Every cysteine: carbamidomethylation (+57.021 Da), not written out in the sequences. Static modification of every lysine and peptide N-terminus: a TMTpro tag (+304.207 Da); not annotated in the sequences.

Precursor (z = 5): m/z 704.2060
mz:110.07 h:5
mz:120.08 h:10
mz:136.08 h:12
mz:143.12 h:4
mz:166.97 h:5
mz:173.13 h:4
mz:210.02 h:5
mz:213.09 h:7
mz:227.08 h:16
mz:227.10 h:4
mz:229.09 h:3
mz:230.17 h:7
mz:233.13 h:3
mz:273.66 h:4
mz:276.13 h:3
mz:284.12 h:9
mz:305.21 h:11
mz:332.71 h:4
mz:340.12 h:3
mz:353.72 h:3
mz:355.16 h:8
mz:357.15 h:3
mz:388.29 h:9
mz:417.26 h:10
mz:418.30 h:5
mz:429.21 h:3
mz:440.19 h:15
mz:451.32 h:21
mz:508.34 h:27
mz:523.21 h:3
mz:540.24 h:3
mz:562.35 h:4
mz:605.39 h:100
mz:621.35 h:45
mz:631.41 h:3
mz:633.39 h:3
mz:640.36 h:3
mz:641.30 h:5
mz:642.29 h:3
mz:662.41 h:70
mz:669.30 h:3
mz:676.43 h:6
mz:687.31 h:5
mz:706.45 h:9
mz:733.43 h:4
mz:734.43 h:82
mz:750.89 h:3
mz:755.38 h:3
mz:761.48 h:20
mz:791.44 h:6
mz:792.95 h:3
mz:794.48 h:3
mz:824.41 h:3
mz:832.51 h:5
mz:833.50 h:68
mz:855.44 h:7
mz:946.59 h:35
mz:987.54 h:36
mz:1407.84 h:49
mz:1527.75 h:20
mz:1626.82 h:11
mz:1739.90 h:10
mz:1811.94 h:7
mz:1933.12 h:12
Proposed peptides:
* TASGIVIPDAAAEKPDQGEVLAIGPGK | high, 90%
Chemical formula: C138[13C]21H265N33[15N]6O48
Explained intensity: 58%
Bonds covered: 9 of 26
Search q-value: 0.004
Measured neutral mass: 3515.994 Da
Order taken from the database: T1-G4, P8-K14, P15-I23
Assigned peaks: y3 (605.39); b5 (734.43); y4 (662.41); b6 (833.50); b4 (621.35); b7 (946.59); y2 (508.34); y1 (451.32); b14 (1933.12); whole tag (305.21); internal-PDA (284.12); internal-PDAA (355.16); internal-PD (213.09); internal-EK (562.35); y13++ (792.95); internal-AEK (633.39)

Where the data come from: Protein cleavage by trypsin. Source instrument: Orbitrap Exploris 480. Multiply charged fragments may be listed at their singly charged m/z, since the data were charge-deconvoluted.